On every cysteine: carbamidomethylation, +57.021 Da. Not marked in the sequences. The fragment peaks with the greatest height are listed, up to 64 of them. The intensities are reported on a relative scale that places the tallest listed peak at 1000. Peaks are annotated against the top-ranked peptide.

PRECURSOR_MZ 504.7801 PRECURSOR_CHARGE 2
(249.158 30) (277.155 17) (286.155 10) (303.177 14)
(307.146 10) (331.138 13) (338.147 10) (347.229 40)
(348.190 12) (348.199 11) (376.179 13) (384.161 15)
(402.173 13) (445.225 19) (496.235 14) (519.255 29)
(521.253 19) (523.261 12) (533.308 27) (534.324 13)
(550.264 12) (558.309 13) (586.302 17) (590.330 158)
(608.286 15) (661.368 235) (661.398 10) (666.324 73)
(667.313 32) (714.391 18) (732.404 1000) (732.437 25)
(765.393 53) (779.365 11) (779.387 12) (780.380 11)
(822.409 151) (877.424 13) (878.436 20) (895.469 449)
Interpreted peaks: 347.23 is y3 +SIK, 533.31 is y4 +W, 590.33 is y5 +G, 661.37 is y6 +A, 732.40 is y7 +A, 895.47 is y8 +Y, 277.16 is b2 +IY, 348.19 is b3 +A, 714.39 is y7-H2O, 878.44 is y8-NH3, 249.16 is a2, 331.14 is internal GWS
Matches: {"IYAAGWSIK": "near certain, 99%"}
Molecular formula: C49H73N11O12 | Calculated mass: 1007.5440 Da | Mass error: +1.6 ppm | Bonds covered: 6 of 8 | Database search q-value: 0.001 | Measured neutral mass: 1007.546 Da

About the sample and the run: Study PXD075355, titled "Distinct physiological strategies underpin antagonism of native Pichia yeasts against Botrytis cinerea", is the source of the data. Species in the dataset: Pichia kudriavzevii and Pichia kluyveri. The study examines the physiological strategies by which native Pichia yeasts antagonise the grey mould fungus Botrytis cinerea. Proteomes of Pichia kluyveri and Pichia kudriavzevii grown in mono-culture were profiled by label-free proteomics; only one run per species is deposited here. Sample details: material: cells from culture; treatment: mono-culture. Peptides were generated by digestion with trypsin. The measurements were made on timsTOF Pro.